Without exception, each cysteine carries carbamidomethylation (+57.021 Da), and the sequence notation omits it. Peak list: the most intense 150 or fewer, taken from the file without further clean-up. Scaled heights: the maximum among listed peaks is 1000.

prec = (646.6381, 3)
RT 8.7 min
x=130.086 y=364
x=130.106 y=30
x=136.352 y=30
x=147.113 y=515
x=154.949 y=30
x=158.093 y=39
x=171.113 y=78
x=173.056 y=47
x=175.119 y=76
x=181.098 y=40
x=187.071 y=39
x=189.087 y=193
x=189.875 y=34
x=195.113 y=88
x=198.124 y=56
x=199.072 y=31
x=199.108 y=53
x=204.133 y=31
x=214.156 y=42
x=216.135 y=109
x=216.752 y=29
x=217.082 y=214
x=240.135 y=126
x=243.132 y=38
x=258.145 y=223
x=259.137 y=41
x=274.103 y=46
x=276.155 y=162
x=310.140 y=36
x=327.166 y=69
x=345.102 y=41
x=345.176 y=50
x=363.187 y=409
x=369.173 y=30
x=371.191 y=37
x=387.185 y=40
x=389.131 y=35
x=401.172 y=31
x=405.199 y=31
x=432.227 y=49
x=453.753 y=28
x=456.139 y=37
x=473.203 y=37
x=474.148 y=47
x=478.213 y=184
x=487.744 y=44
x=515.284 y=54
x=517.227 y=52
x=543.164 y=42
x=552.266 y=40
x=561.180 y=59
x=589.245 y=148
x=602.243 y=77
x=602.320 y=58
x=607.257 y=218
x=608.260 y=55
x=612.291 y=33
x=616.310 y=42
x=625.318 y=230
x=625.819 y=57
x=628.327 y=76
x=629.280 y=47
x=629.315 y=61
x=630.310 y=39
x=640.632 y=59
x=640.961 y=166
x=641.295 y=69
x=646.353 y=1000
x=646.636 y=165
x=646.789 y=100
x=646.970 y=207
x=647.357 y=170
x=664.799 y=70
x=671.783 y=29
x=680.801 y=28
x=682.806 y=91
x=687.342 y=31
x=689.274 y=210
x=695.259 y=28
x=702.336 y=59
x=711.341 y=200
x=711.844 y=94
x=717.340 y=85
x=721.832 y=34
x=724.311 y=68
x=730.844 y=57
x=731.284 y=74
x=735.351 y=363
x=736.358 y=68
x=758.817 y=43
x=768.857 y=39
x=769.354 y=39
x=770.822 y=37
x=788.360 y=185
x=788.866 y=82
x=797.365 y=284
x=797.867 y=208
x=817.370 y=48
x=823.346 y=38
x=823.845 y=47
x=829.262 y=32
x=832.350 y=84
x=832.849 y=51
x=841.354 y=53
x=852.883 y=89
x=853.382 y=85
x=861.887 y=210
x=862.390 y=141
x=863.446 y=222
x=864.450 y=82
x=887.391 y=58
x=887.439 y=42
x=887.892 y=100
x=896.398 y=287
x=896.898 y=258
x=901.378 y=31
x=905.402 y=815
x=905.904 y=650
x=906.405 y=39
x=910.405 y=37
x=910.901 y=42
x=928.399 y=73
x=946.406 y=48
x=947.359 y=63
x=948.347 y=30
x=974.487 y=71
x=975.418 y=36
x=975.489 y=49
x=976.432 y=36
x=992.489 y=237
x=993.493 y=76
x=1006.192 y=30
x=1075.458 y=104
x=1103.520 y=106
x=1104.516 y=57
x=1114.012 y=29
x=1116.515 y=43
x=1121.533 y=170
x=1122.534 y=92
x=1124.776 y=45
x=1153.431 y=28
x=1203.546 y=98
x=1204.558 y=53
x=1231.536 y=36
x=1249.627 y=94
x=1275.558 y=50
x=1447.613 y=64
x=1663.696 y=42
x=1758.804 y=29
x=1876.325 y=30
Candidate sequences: {"KSEGDGDKEEKKEDSEK": 0.99}
Modified residues: none | Chemical formula: C77H128N22O36 | Monoisotopic mass: 1936.8862 Da | Precursor mass error: +3.3 ppm | Measured neutral mass: 1936.892 Da | Order not fixed by the main ion series: G6-D7
Peak assignments: 905.402 y16++, 905.904 y16++ M+1, 147.113 y1, 363.187 y3, 130.086 y1-NH3, 735.351 y6, 896.398 b16++, 797.365 y14++, 896.898 b16++ M+1, 992.489 y8, 625.318 y10++, 258.145 y2-H2O, 863.446 y7, 607.257 y5, 217.082 int SE, 861.887 y15++, 689.274 b7, 797.867 y14++ M+1, 646.970 precursor+++ M+1, 711.341 y12++, 189.087 int SE-CO, 788.360 b14++, 478.213 y4, 1121.533 y9, 640.961 precursor-NH3+++, 646.636 precursor+++, 276.155 y2, 589.245 y5-H2O, 862.390 y15++ M+1, 216.135 b2, 1103.520 y9-H2O, 1075.458 b10, 887.892 b16-NH3++, 1203.546 b11, 711.844 y12++ M+1, 1249.627 y10, 1122.534 y9 M+1, 852.883 y15-H2O++, 717.340 y6-H2O, 853.382 y15-H2O++ M+1, 788.866 b14++ M+1, 864.450 y7 M+1, 993.493 y8 M+1, 928.399 b9-H2O, 974.487 y8-H2O, 641.295 precursor-NH3+++ M+1, 327.166 b3-H2O, 736.358 y6 M+1, 702.336 y12-H2O++, 640.632 precursor-H2O+++, 887.391 b16-H2O++, 1104.516 y9-H2O M+1, 730.844 b13++, 625.819 y10++ M+1, 198.124 b2-H2O, 608.260 y5 M+1, 515.284 int KEEK, 1204.558 b11 M+1, 199.108 b2-NH3, 517.227 b5, 345.176 b3, 432.227 y7++, 975.489 y8-H2O M+1, 946.406 b9, 817.370 b8, 173.056 int GD, 274.103 int SEG, 487.744 y8-H2O++, 616.310 y10-H2O++, 345.102 int GDGD, 387.185 int KEE, 552.266 y9-H2O++, 768.857 y13++, 187.071 int EG, 906.405 y16++ M+2, 769.354 y13++ M+1, 389.131 int SEGD, 199.072 int SE-H2O

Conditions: Sampled organism(s): Homo sapiens. Recorded for this sample: clinical group: histologically normal; time: fetal; material: gut; extract: SDS-PAGE gel protein fractionation; method: gel fractionation, LTQ Orbitrap Velos; fraction: 06. Cleavage enzyme: trypsin. Fragmentation was carried out by HCD.